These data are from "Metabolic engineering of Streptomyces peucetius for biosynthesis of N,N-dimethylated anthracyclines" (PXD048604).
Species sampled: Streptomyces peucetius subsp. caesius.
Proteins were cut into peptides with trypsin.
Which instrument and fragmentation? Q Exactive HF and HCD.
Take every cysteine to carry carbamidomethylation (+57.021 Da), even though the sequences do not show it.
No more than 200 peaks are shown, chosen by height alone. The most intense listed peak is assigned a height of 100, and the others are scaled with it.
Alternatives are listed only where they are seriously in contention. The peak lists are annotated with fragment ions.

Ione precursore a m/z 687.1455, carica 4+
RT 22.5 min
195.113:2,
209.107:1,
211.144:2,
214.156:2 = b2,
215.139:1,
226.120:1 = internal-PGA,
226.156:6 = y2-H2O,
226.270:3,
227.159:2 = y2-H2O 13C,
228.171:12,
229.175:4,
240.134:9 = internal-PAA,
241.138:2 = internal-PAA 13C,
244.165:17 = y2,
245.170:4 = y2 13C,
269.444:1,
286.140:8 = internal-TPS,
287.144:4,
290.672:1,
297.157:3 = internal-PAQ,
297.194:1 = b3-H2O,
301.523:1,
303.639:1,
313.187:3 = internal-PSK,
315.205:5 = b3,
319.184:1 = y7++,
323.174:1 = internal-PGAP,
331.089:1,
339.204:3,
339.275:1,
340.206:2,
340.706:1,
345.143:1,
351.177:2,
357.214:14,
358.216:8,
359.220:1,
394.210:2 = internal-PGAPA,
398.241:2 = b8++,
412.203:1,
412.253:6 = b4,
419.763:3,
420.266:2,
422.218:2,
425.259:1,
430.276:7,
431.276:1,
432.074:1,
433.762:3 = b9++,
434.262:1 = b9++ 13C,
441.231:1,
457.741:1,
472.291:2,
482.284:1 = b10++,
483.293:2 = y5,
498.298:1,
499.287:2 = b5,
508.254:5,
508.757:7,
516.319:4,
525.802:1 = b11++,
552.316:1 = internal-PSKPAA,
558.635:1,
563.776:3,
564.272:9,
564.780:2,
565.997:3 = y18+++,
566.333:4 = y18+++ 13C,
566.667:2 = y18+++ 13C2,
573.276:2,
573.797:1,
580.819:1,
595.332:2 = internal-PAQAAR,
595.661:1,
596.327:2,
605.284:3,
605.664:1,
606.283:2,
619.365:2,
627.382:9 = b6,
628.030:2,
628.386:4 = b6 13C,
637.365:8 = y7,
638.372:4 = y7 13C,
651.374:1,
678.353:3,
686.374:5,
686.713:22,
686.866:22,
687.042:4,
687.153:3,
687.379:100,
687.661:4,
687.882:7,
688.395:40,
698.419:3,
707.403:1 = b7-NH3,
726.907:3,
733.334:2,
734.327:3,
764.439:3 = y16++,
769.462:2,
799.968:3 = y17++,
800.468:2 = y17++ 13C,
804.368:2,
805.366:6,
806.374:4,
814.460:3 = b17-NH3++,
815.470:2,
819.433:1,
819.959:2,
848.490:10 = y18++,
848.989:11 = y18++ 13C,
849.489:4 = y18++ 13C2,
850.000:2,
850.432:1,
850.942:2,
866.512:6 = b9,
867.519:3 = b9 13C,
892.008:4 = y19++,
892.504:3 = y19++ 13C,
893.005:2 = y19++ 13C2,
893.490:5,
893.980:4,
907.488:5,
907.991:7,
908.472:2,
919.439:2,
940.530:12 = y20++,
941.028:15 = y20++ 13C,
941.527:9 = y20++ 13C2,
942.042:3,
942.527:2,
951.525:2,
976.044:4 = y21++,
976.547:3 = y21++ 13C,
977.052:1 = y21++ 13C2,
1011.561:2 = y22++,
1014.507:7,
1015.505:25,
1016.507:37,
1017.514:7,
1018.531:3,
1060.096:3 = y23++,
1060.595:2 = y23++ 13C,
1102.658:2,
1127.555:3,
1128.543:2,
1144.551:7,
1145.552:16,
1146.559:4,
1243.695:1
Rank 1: K(+14.02)ATPSKPAAPSPAQAARPAAPKPGAPAPK (strong)
Elemental formula: C123H205N37O34
Monoisotopic mass: 2744.5450 Da
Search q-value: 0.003
Protein: Translation initiation factor IF-2 (infB, A0ABY6IDD9)
Organism: Streptomyces peucetius